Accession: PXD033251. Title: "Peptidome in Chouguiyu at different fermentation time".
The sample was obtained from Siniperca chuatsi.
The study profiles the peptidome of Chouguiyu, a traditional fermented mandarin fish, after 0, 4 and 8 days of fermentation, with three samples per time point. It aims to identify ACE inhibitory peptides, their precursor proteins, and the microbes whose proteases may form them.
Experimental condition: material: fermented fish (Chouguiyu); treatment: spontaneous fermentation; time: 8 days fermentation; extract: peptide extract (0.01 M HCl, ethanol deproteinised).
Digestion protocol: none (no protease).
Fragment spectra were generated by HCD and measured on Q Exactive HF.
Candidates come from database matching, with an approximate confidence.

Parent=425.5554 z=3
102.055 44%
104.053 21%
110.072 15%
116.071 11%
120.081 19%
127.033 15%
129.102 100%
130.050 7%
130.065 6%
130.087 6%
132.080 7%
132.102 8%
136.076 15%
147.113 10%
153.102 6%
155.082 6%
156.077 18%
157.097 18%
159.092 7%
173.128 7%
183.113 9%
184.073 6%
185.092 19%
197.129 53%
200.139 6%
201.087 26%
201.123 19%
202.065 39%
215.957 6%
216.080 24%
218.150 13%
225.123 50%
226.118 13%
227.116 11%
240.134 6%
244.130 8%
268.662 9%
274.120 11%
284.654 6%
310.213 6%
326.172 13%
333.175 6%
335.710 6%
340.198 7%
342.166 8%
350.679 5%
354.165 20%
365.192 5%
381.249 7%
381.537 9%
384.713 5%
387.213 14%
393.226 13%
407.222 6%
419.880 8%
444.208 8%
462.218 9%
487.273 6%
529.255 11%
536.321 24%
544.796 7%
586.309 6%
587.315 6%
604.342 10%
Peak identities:
* 218.150 = y2+
* 333.175 = y3+
* 462.218 = y4+
* 487.273 = y8++
* 387.213 = y9+++
* 586.309 = b4+
* 350.679 = b5++
* 407.222 = b6++
* 529.255 = b8++
* 200.139 = y2-H2O+
* 201.123 = y2-NH3+
* 444.208 = y4-H2O+
* 284.654 = b4-H2O++
* 342.166 = b5-NH3++
* 274.120 = a2+
* 419.880 = precursor-NH3+++
* 102.055 = Imm-E
* 159.092 = Imm-W
Top candidate: DWRKNIEDKA (probable, 90%)
Error: +2.2 ppm; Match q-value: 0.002; Protein: Troponin I (B9VJM2); Measured neutral mass: 1273.644 Da